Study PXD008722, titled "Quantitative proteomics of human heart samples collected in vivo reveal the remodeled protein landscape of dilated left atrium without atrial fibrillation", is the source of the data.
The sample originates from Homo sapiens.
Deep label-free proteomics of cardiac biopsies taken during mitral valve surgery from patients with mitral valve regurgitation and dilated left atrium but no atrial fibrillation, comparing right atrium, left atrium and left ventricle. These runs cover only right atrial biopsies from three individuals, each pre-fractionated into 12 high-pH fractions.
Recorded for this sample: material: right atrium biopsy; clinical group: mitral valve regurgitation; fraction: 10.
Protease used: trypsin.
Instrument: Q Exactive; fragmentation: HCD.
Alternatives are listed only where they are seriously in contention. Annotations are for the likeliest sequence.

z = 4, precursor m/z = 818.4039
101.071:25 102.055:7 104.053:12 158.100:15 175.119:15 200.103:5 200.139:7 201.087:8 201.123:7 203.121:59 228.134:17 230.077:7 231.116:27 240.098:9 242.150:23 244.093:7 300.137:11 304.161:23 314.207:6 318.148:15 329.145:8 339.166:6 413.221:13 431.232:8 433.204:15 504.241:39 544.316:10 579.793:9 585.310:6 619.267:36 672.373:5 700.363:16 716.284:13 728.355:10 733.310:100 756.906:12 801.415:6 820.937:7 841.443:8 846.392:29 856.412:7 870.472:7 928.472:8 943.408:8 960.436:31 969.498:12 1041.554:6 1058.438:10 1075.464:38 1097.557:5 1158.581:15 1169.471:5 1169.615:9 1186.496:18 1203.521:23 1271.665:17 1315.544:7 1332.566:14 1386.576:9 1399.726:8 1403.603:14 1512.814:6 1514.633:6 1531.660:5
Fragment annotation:
175.119,y1
304.161,y2
433.204,y3
504.241,y4
619.267,y5
733.310,y6
846.392,y7
960.436,y8
1075.464,y9
1203.521,y10
1332.566,y11
1403.603,y12
1531.660,y13
231.116,b2
318.148,b3
431.232,b4
544.316,b5
672.373,b6
801.415,b7
1158.581,b10
579.793,b10^2
1271.665,b11
1399.726,b12
700.363,b12^2
1512.814,b13
756.906,b13^2
820.937,b14^2
870.472,b15^2
716.284,y6-NH3
943.408,y8-NH3
1058.438,y9-NH3
1186.496,y10-NH3
1315.544,y11-NH3
1386.576,y12-NH3
1514.633,y13-NH3
300.137,b3-H2O
413.221,b4-H2O
203.121,a2
200.103,int. QA
200.139,int. QV-CO
201.087,int. AE
201.123,int. SL
228.134,int. QV
230.077,int. ND
242.150,int. LQ
244.093,int. QD
314.207,int. SLL
329.145,int. QAE
101.071,Imm-Q
102.055,Imm-E
104.053,Imm-M
Sequences that fit: {"MVSLLQEKNDLQLQVQAEQDNLNDAEER": "99%"}
Modifications: none; Formula: C135H224N40O52S; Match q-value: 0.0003; Protein: Myosin-6 (MYH6, P13533); Location: 879-906; Neutral mass: 3269.586 Da; Order not shown by the fragments: M1-V2, K8-D10